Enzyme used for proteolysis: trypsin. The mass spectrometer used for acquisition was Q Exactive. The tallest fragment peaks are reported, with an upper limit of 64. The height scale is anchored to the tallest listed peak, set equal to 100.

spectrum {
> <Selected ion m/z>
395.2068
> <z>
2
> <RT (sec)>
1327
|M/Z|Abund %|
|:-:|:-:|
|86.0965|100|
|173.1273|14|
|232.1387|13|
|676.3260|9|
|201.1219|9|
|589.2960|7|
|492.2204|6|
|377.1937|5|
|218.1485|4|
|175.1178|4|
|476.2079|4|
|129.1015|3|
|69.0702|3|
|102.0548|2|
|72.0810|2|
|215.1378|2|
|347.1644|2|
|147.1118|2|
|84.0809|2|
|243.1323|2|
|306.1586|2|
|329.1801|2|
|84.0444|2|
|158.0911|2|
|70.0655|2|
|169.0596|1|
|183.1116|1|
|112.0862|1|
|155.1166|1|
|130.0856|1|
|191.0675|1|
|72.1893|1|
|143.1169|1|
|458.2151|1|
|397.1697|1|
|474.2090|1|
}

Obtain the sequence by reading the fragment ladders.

Taking the precursor at m/z 395.2068 with its charge of 2+, we get a neutral mass of 788.399 Da.

y ladder (C-terminus first), start = water + proton (19.018):
y1 175.1178: +156.1000 = R
y2 232.1387: +57.0209 = G
y3 347.1644: +115.0257 = D
y4 476.2079: +129.0435 = E
y5 589.2960: +113.0881 = L/I
y6 676.3260: +87.0300 = S
Remainder from the last y ion to MH+: 113.08 = L/I

The matched peptide is ISLEDGR, calculated mass 788.403 Da. The ladders do not distinguish L from I.

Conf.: very strong
Annotated peaks:
| m/z | ion |
|---|---|
| 175.1178 | y1 |
| 232.1387 | y2 |
| 347.1644 | y3 |
| 476.2079 | y4 |
| 589.2960 | y5 |
| 676.3260 | y6 |
| 201.1219 | b2 |
| 158.0911 | y1-NH3 |
| 183.1116 | b2-H2O |
| 173.1273 | a2 |
| 215.1378 | LE-CO internal |
| 243.1323 | LE internal |
| 84.0444 | imm(E-H2O) |
| 86.0965 | imm(L/I) |
| 102.0548 | imm(E) |
| 112.0862 | imm(R-NH3) |